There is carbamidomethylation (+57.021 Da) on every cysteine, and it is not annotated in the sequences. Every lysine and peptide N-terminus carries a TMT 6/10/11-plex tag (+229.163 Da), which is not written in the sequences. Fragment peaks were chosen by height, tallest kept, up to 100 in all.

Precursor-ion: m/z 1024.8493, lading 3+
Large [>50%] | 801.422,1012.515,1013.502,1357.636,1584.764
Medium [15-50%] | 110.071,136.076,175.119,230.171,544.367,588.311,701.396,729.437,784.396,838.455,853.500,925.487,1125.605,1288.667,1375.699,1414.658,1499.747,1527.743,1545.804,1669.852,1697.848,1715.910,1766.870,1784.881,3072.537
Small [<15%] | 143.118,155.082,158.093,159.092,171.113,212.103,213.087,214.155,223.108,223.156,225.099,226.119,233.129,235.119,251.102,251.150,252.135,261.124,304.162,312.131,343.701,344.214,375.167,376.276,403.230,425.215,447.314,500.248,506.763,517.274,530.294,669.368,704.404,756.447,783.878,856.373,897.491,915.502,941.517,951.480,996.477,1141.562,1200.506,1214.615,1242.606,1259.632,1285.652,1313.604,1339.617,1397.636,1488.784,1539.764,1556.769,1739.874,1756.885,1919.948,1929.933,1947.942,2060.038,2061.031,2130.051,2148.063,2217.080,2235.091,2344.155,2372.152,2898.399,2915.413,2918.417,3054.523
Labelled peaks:
mz,ion
110.071,immonium H
136.076,immonium Y
143.118,internal GL-CO
158.093,y1-NH3
159.092,immonium W
171.113,internal GL
175.119,y1
213.087,internal DP
223.108,internal SY-CO
223.156,internal HI-CO
225.099,internal SH
230.171,intact tag
251.102,internal SY
251.150,internal HI
304.162,y2
312.131,internal SSH
343.701,b3^2+
344.214,b1
403.230,y3
425.215,internal LSSH
500.248,y4-NH3
506.763,y9^2+
517.274,y4
530.294,b2
588.311,y5
669.368,b3-NH3
701.396,y6
783.878,b12-H2O^2+
784.396,b4-NH3
801.422,b4
838.455,y7
925.487,y8
996.477,b6-NH3
1012.515,y9
1013.502,b6
1125.605,y10
1141.562,b7
1214.615,a8
1242.606,b8
1288.667,y11
1339.617,b9-H2O
1357.636,b9
1375.699,y12
1397.636,b10-NH3
1414.658,b10
1488.784,y13
1499.747,a11
1527.743,b11
1545.804,y14
1556.769,a12
1584.764,b12
1669.852,a13
1697.848,b13
1715.910,y16
1756.885,a14
1766.870,b14-H2O
1784.881,b14
1919.948,a15
1929.933,b15-H2O
1947.942,b15
2060.038,y19
2061.031,b16
2130.051,b17-H2O
2148.063,b17
2217.080,b18-H2O
2235.091,b18
2344.155,a19
2372.152,b19
3072.537,precursor
Top hit: NWRDPDQTDGLGLSYLSSHIANVER
Certainty: 0.99
Molecular formula: C130[13C]4H207N38[15N]O44
Calculated monoisotopic mass: 3071.5264 Da
Precursor error: -0.1 ppm
Backbone bonds with an ion: 23 of 24
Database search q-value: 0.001
Protein: Gelsolin (GSN, P06396)
Organism: Homo sapiens
Observed mass: 3071.526 Da
Order taken from the database: P5-D6

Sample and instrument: Source organism: Homo sapiens. Recorded for this sample: strain: iPSC line with NKX2-1 GFP and SFTPC tdTomato reporters; material: iPSC-derived alveolar epithelial type 2 cells; genotype: doxycycline-inducible KRAS G12D in AAVS1; extract: whole proteome; tmt mix: doxycycline vs vehicle. Enzymatic digestion was performed using trypsin. Measured on Q Exactive HF-X. Note that fragments of known charge are reported as if singly charged.